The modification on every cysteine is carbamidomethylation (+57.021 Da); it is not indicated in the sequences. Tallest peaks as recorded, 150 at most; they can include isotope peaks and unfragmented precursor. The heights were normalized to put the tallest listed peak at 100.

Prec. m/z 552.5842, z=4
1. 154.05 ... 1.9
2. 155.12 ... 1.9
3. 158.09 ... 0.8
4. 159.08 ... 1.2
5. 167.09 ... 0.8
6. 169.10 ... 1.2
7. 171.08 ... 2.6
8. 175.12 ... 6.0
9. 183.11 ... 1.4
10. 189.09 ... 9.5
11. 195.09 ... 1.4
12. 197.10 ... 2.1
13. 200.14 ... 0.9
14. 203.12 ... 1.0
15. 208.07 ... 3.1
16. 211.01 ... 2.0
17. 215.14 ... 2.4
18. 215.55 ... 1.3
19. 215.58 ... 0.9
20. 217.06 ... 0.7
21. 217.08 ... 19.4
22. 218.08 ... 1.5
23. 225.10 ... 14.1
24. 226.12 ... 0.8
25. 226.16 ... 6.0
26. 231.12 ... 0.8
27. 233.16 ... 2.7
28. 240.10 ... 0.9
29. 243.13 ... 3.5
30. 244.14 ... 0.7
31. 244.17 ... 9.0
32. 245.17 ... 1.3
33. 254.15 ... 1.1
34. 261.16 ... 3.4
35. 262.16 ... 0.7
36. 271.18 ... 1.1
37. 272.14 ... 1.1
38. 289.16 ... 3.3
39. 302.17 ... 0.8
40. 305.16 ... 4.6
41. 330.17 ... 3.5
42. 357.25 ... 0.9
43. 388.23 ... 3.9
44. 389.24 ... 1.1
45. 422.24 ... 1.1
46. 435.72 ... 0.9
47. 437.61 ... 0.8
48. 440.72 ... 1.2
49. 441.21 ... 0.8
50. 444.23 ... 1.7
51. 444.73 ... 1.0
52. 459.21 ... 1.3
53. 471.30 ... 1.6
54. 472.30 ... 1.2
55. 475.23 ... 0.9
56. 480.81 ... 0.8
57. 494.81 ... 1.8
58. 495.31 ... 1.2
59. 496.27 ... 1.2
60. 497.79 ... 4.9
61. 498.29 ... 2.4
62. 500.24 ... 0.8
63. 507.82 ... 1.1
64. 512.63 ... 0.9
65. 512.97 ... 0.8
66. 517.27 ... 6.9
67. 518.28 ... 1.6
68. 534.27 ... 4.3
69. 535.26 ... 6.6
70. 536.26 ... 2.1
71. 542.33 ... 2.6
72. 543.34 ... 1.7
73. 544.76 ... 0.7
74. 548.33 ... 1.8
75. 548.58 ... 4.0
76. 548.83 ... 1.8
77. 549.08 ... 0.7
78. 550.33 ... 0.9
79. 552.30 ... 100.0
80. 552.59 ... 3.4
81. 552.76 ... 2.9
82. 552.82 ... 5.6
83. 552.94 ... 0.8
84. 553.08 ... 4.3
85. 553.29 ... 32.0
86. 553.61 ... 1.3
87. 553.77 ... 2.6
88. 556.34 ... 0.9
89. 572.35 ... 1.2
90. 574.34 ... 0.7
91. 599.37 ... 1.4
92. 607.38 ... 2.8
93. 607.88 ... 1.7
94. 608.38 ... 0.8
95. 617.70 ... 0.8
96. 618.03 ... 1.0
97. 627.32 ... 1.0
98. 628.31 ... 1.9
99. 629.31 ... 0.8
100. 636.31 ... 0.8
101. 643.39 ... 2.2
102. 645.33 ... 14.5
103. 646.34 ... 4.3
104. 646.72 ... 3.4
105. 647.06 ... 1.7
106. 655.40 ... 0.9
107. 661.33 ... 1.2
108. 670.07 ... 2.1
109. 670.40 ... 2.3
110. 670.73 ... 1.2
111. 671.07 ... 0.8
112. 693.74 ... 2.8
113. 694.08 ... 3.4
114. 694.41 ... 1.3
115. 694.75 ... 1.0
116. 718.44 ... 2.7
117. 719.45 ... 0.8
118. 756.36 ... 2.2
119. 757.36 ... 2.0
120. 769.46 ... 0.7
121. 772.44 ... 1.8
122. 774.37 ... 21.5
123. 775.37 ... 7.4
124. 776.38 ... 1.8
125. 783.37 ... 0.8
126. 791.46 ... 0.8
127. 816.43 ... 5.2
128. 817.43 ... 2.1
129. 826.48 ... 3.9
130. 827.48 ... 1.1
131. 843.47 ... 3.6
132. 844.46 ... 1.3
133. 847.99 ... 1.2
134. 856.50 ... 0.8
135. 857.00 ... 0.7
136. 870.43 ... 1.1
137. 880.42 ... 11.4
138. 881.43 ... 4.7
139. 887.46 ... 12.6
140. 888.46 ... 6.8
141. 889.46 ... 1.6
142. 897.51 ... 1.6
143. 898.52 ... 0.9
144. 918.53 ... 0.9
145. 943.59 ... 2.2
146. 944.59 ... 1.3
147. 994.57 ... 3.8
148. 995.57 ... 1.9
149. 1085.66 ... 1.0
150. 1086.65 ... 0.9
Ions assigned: y2 = 244.17, y2-H2O = 226.16, y10^2 = 497.79, precursor-NH3^4 M+1 = 548.58, y8 = 826.48, y10 = 994.57, y21^3 M+1 = 694.08, precursor^4 = 552.59, y21^3 = 693.74, b12^2 = 607.38, y5 = 542.33, y10^2 M+1 = 498.29, y20^3 M+1 = 670.40, y20^3 = 670.07, y10 M+1 = 995.57, precursor-NH3^4 M+2 = 548.83, b10^2 = 494.81, precursor-NH3^4 = 548.33, y5 M+1 = 543.34, b12^2 M+1 = 607.88, y4 = 471.30, y9 = 897.51, b2-NH3 = 183.11, y21^3 M+2 = 694.41, y2 M+1 = 245.17, y20^3 M+2 = 670.73, b10^2 M+1 = 495.31, y17-NH3^2 = 847.99, y8 M+1 = 827.48, b3-NH3 = 254.15, b3 = 271.18, b11 = 1085.66, y21^3 M+3 = 694.75, b19^3 M+1 = 618.03, y9 M+1 = 898.52, b2 = 200.14, y3 = 357.25, y6 = 655.40, b11 M+1 = 1086.65, b13^3 = 437.61, b12^2 M+2 = 608.38, y17^2 = 856.50, y20^3 M+3 = 671.07, b19^3 = 617.70, y7 = 769.46, precursor-NH3^4 M+3 = 549.08, y17^2 M+1 = 857.00
Shortlist:
  KAAPKPRPAAPKPAGNIANLPK (near certain, 99%)
Calculated mass: 2206.3062 Da
Bonds covered: 15 of 21
Protein: Uncharacterized protein (Esi_0042_0127, D7G0T4)
Location: 263-284
Organism: Ectocarpus siliculosus
Neutral mass: 2206.308 Da
Stretches of unproven order: P4-K5, P6-A10, P21-K22

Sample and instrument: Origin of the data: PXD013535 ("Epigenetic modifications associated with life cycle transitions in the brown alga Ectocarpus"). This one is from Ectocarpus siliculosus. The sample: strain: Ec32; material: histones from isolated nuclei; extract: acid-extracted histones, SDS-PAGE gel band, protease digest. Cleavage enzyme: trypsin. Which instrument and fragmentation? Q Exactive HF-X and HCD.